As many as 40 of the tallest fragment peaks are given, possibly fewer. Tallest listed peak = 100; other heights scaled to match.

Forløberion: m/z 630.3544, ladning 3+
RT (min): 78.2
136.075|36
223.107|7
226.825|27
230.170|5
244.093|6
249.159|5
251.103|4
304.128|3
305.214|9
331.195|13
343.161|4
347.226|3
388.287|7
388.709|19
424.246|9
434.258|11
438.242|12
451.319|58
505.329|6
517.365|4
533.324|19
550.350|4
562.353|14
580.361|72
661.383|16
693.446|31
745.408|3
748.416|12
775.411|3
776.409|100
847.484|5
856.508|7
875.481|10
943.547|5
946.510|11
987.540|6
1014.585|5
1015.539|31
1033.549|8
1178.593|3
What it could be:
#1 [+304.2071]-T[+27.9949]VQDVASYLEK[+304.2071] [90%]
Formula: C72[13C]14H139N15[15N]4O27
Precursor mass error: -1.3 ppm
Cleavages seen: 10 of 10
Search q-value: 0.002
Protein's organism: Bdellovibrio bacteriovorus
Precursor neutral mass: 1888.041 Da
Ion assignments: immonium Y (136.075) | int. SY-28 (223.107) | int. QD (244.093) | int. SY (251.103) | tag ion (305.214) | int. VQD (343.161) | y3^2 (347.226) | b1 (434.258) | y1 (451.319) | a2 (505.329) | b2 (533.324) | y2-18 (562.353) | y2 (580.361) | b3 (661.383) | y3 (693.446) | a4 (748.416) | b4 (776.409) | a5 (847.484) | y4 (856.508) | b5 (875.481) | y5 (943.547) | b6 (946.510) | y6 (1014.585) | b7-18 (1015.539) | b7 (1033.549) | b8-18 (1178.593)

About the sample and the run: Peptides were produced with trypsin as the protease. Analysis was carried out on Orbitrap Fusion Lumos.